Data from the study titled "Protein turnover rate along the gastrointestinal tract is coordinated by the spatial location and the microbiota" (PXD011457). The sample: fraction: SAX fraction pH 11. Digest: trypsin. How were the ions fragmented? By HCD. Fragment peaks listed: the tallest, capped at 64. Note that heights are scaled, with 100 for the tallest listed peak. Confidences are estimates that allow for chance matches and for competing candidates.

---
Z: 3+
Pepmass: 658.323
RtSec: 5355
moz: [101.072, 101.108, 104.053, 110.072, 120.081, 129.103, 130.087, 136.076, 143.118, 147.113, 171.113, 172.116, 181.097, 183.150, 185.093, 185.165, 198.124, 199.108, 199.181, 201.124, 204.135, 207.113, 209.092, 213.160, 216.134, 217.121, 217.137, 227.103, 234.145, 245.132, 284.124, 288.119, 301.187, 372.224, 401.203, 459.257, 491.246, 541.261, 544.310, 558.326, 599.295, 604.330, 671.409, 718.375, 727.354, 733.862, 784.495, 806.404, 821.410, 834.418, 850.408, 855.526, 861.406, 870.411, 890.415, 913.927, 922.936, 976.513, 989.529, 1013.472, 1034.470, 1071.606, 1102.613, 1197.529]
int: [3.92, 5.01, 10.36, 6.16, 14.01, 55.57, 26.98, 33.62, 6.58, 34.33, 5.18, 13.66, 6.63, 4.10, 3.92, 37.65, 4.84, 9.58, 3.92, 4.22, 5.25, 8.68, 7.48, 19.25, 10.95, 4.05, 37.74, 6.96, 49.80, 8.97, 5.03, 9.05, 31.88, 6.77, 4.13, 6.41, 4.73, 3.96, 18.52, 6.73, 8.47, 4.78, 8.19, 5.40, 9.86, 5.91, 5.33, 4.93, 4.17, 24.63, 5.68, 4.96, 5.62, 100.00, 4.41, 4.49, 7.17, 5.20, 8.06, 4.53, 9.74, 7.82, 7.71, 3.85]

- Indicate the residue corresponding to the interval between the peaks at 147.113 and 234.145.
  The observed gap, 87.032, agrees with the residue mass of serine (S), 87.032.

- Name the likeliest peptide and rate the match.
  1. (-17.03)-QPSFRQYSGYLRASDSK (0.99)

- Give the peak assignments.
  101.07 [immonium Q], 101.11 [immonium K], 120.08 [immonium F], 129.10 [y1-H2O+], 130.09 [y1-NH3+], 136.08 [immonium Y], 147.11 [y1+], 181.10 [a2+], 185.09 [int PS], 209.09 [b2+], 216.13 [y2-H2O+], 217.12 [y2-NH3+], 234.15 [y2+], 599.30 [b5+], 727.35 [b6+], 733.86 [b12++], 861.41 [b15-H2O++], 870.41 [b15++], 890.42 [b7+], 913.93 [b16++], 1034.47 [b9+], 1197.53 [b10+]

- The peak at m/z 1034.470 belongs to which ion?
  m/z 1034.470 corresponds to b9+, i.e. the first 9 residues (QPSFRQYSG), charge 1+.

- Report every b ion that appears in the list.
  b2, b5, b6, b7, b9, b10, b12, b15 and b16.